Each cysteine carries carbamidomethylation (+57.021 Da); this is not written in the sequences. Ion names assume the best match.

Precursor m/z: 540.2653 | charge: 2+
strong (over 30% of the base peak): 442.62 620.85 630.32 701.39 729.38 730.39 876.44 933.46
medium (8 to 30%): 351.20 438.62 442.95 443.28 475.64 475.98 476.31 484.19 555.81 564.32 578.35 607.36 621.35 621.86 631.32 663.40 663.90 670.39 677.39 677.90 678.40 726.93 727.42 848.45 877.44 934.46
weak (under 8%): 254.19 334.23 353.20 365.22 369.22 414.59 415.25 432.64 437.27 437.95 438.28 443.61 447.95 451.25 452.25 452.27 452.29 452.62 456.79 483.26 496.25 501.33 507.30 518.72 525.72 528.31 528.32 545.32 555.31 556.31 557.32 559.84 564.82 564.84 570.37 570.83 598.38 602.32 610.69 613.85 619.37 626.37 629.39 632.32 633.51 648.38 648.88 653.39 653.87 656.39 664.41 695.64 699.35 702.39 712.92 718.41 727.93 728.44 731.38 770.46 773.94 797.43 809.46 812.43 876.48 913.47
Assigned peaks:
b6 729.38
b7 876.44
b5 630.32
b8 933.46
b6 isotope 730.39
y3 or b3-H2O 351.20
a7 848.45
b5 isotope 631.32
b8 isotope 934.46
b4 483.26
b3 369.22
b2 254.19
Likeliest peptide: RPDNFVFGQ
Conf.: 99%
PTMs: none; Monoisotopic mass: 1078.5196 Da; Neutral mass: 1078.516 Da; Cleavage: one end was not made by the enzyme

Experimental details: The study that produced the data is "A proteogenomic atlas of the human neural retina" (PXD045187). Sample: Homo sapiens. The sample was digested using chymotrypsin. These spectra were measured on timsTOF Pro 2. Fragments were measured at unit resolution, so match them within 0.5 m/z.